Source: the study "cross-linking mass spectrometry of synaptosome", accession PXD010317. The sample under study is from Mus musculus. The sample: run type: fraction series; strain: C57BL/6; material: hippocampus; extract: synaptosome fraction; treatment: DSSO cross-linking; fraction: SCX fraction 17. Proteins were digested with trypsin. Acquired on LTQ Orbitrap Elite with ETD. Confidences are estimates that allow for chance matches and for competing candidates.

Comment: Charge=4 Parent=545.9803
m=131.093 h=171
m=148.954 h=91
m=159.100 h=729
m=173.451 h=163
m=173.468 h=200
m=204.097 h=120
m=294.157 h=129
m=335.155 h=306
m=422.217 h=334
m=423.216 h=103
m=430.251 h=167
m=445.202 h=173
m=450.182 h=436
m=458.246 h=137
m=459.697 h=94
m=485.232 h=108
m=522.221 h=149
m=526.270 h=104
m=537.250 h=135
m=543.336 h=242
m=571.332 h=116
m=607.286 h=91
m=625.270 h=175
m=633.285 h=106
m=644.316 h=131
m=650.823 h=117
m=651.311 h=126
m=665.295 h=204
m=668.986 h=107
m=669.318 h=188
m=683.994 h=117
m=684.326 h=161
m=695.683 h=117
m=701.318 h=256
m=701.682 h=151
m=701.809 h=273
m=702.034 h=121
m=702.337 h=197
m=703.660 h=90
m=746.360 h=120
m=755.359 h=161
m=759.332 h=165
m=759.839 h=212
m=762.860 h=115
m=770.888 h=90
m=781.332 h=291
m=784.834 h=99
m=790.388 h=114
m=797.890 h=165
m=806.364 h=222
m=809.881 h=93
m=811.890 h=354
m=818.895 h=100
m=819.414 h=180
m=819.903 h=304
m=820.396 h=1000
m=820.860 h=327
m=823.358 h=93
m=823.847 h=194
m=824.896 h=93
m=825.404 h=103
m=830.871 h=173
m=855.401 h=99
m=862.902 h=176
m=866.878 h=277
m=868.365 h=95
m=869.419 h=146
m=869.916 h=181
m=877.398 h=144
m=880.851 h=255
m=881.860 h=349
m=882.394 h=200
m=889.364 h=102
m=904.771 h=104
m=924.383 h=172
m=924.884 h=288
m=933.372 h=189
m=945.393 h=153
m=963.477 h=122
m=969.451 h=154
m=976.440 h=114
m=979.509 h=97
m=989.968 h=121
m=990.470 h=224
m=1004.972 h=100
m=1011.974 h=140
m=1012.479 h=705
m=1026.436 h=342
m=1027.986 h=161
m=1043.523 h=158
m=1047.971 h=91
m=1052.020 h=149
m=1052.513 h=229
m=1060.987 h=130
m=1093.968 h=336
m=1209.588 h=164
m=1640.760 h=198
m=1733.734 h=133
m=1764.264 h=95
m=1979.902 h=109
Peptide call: TSEDNMTHMVTHM(+15.99)PDQYK (0.98)
Modified residues: oxidation on M13
Molecular formula: C89H137N25O33S3
Monoisotopic mass: 2179.8973 Da
Mass error: -2.4 ppm
Source protein: Rho GTPase-activating protein 21 (Arhgap21, Q6DFV3)
Residues: 1303-1320
Organism: Mus musculus
Neutral mass: 2179.892 Da
Peaks accounted for: 131.09 (z1); 294.16 (z2); 422.22 (z3); 537.25 (z4); 781.33 (z6); 459.70 (z7++); 625.27 (z10++); 866.88 (z14++); 924.38 (z15++); 335.16 (c3); 450.18 (c4); 933.37 (c8); 823.36 (c14++); 880.85 (c15++); 1026.44 (c17++); 1733.73 (z14+H); 924.88 (z15++ 13C)